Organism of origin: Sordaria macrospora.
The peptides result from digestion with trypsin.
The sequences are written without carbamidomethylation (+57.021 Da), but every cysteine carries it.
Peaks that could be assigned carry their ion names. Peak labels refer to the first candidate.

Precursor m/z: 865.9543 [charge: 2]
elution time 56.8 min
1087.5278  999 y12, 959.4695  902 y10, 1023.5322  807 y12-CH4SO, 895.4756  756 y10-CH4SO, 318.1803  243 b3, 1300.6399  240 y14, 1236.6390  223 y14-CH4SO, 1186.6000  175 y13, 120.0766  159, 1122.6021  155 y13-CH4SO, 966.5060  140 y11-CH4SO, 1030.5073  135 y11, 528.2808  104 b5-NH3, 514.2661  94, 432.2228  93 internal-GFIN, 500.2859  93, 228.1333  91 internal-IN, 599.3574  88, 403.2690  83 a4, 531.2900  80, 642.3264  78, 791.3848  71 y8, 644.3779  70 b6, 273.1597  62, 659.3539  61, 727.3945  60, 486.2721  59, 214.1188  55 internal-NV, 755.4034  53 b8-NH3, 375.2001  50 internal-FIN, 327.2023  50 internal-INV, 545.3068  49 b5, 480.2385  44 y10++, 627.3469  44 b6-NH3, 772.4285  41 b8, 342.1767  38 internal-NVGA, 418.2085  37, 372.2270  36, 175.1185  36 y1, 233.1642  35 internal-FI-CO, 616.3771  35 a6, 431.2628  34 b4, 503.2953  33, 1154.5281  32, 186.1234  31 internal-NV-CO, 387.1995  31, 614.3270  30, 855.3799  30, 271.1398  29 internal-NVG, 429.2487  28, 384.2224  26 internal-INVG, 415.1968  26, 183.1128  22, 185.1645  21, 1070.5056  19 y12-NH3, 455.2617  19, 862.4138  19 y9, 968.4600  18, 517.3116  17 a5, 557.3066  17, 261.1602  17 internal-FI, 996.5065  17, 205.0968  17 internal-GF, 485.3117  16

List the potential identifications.
IGFINVGAPAGGM(+15.99)NAAVR
Estimated probability: 99%

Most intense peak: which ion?
Peak m/z 1087.5278 -> y12: the last 12 residues (GAPAGGMNAAVR), charge 1+.

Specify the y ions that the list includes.
y1, y8, y9, y10, y11, y12, y13 and y14.

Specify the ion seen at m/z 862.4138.
The signal at m/z 862.4138 is annotated y9: the last 9 residues (AGGMNAAVR), charge 1+.

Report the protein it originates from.
ATP-dependent 6-phosphofructokinase (SMACR_01314, A0A8S8ZWE2), residues 457 to 474.